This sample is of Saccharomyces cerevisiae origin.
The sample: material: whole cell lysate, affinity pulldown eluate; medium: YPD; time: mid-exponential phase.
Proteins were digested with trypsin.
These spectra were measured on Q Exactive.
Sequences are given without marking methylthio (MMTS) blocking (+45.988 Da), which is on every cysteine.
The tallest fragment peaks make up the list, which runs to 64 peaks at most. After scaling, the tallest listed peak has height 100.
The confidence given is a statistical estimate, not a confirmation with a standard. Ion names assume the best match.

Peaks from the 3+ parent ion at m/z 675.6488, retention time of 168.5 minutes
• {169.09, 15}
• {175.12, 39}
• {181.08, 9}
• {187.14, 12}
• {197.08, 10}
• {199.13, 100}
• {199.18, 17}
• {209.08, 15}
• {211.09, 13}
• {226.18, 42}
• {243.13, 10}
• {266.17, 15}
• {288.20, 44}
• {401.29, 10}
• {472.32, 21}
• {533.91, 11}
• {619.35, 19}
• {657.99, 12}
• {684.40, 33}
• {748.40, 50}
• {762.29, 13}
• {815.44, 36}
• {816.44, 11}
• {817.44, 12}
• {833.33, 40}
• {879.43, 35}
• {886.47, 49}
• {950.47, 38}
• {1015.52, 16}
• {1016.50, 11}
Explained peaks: [(748.40, "y_6+"), (886.47, "y_8-CH4SO+"), (288.20, "y_2+"), (833.33, "b_8+"), (175.12, "y_1+"), (950.47, "y_8+"), (815.44, "y_7-CH4SO+"), (879.43, "y_7+"), (472.32, "y_4+"), (619.35, "y_5+"), (1015.52, "y_9-CH4SO+"), (762.29, "b_7+"), (401.29, "y_3+")]
Candidate: AEM[Oxidation]DIDAALEAMEM[Oxidation]ALLR
Confidence: 0.99
Could also be: n/a
Chemical formula: C83H141N21O31S3 | Precursor error: -0.9 ppm | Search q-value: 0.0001 | Organism: Saccharomyces cerevisiae